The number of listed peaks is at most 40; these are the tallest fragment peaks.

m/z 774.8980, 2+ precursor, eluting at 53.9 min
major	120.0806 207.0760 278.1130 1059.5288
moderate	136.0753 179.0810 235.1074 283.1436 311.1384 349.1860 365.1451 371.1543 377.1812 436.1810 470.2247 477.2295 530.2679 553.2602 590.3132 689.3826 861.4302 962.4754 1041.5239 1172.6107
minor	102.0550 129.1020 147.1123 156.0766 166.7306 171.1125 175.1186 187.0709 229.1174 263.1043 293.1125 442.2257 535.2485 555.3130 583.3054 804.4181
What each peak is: y1 (147.1123), y5 (477.2295), y6 (590.3132), y7 (689.3826), y9 (861.4302), y10 (962.4754), y11 (1059.5288), y11++ (530.2679), y12 (1172.6107), b1 (207.0760), b2 (278.1130), b3 (377.1812), y1-H2O (129.1020), y11-H2O (1041.5239), a1 (179.0810), a3 (349.1860), AV internal (171.1125), PTGD internal (371.1543), PTGDV internal (470.2247), PTGDVI internal (583.3054), immonium Y (136.0753)
Interpretation: [Carbamyl]-YAVLPTGDVIGDSAK
Conf.: 99%
Modifications: carbamylation on the N-terminus; Precursor mass error: -1.1 ppm; Taxon: Homo sapiens; Observed mass: 1547.781 Da

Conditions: Species of origin: Homo sapiens. Sample conditions: clinical group: histologically normal; time: adult; material: liver; extract: basic reversed-phase peptide fractionation; method: basic reversed-phase fractionation, LTQ Orbitrap Velos; fraction: 11. Peptide fragmentation: HCD.